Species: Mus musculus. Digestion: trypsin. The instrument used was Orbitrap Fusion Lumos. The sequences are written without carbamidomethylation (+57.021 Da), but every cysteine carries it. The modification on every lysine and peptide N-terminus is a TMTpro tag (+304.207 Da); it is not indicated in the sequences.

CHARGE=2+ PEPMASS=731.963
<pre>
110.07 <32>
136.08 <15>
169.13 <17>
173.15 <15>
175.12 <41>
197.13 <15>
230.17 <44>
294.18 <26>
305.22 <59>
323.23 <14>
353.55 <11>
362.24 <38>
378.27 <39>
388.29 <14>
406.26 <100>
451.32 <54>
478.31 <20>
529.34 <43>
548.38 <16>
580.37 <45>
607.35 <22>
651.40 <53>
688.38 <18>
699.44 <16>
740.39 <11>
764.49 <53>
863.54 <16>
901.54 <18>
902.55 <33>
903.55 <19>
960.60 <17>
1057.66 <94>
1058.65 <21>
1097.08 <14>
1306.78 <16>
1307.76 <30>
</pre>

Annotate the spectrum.
y1+ +K = 451.32 | y2+ +E = 580.37 | y3+ +A = 651.40 | y4+ +L = 764.49 | y5+ +V = 863.54 | y6+ +P = 960.60 | y7+ +P = 1057.66 | y7++ = 529.34 | b1+ +T = 406.26 | b4+ +PPV = 699.44 | a1+ = 378.27 | int(PV-CO) = 169.13 | int(PV) = 197.13 | int(PPV) = 294.18 | int(PPVLA) = 478.31 | int(PPVLAE) = 607.35 | intact tag = 305.22

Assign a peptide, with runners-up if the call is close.
1) TPPVLAEK [secure]

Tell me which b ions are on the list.
b1 and b4.

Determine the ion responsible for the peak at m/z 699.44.
m/z 699.44 is labelled b4+, which refers to the first 4 residues (TPPV), charge 1+.

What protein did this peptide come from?
Striated muscle-specific serine/threonine-protein kinase (Speg, Q62407), residues 2303 to 2310.